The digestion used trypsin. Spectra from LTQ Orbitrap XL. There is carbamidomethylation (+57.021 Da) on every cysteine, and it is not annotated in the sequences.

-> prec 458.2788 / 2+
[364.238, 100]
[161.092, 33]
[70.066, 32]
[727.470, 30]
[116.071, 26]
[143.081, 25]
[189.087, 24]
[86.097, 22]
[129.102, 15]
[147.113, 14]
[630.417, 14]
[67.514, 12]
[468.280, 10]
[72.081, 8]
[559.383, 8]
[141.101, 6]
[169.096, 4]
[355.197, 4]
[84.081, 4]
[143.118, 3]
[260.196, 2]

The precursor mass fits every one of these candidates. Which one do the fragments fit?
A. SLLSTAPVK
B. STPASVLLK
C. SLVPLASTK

B; STPASVLLK.

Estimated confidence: 99%
Interpreted peaks:
m/z 147.113: y1
m/z 260.196: y2
m/z 559.383: y5
m/z 630.417: y6
m/z 727.470: y7
m/z 364.238: y7++
m/z 189.087: b2
m/z 129.102: y1-H2O
m/z 161.092: a2
m/z 141.101: int(PA-CO)
m/z 169.096: int(PA)
m/z 355.197: int(PASV)
m/z 468.280: int(PASVL)
m/z 70.066: P immonium
m/z 72.081: V immonium
m/z 84.081: K-NH3 immonium
m/z 86.097: L/I immonium